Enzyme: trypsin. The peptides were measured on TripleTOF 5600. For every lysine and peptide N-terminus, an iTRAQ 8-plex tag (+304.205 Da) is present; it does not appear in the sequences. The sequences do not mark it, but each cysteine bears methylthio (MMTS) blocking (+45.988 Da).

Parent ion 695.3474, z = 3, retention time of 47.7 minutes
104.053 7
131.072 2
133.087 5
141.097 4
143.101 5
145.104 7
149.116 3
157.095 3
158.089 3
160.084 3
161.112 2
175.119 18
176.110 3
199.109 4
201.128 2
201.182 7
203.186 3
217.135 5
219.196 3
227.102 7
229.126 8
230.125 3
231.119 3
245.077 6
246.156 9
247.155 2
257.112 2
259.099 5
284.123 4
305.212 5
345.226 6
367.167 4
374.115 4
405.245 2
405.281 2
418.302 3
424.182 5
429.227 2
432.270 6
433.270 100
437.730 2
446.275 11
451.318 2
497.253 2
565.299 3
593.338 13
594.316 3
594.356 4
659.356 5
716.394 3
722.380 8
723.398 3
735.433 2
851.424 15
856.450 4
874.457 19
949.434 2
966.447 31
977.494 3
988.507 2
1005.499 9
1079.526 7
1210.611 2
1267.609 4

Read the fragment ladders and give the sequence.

The neutral mass is 2083.020 Da for the 3+ precursor at m/z 695.3474.

y ions read from the C-terminal end; the starting point is water plus a proton (19.018):
y1 175.119: +156.101 = R
y2 246.156: +71.037 = A
y3 345.226: +99.070 = V
y4 446.275: +101.049 = T
y5 593.338: +147.063 = F
y6 722.380: +129.042 = E
y7 851.424: +129.044 = E
y8 966.447: +115.023 = D
y9 1079.526: +113.079 = L/I
Intact peptide (MH+) less the final y ion: 1004.50 = a gap, left open

b-ion ladder, read starting at the N-terminus, from a single proton (1.007):
b1 433.270: +432.263 = Q with the terminal +304.21
b3 659.356: +226.086 = possibly E + P (order not shown)
b4 716.394: +57.038 = G
b6 874.457: +158.063 = possibly A + S, or G + T (order not shown)
b7 1005.499: +131.042 = M

So far the sequence reads Q[gap 226.086]G[gap 158.063]MLDEEFTVAR, with masses in place of the unread parts. Each L may be isoleucine.

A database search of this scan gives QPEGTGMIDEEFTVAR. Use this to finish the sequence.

PE accounts for the 226.086 gap (calc. 226.095).
TG accounts for the 158.063 gap (calc. 158.069).
The whole peptide comes to 2083.020 Da, against 2083.020 measured.

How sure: 0.99
Fragment ions:
m/z 433.27: b1
m/z 966.45: y8
m/z 874.46: b6
m/z 175.12: y1
m/z 851.42: y7
m/z 593.34: y5
m/z 446.28: y4
m/z 1005.50: b7
m/z 246.16: y2
m/z 722.38: y6
m/z 229.13: y2-NH3
m/z 1079.53: y9
m/z 104.05: imm(M)
m/z 227.10: internal PE
m/z 245.08: internal DE
m/z 345.23: y3
m/z 305.21: intact tag
m/z 659.36: b3
m/z 284.12: internal PEG
m/z 199.11: internal PE-CO
m/z 856.45: b6-H2O
m/z 1267.61: y11
m/z 158.09: y1-NH3
m/z 716.39: b4
m/z 405.28: a1
m/z 949.43: y8-NH3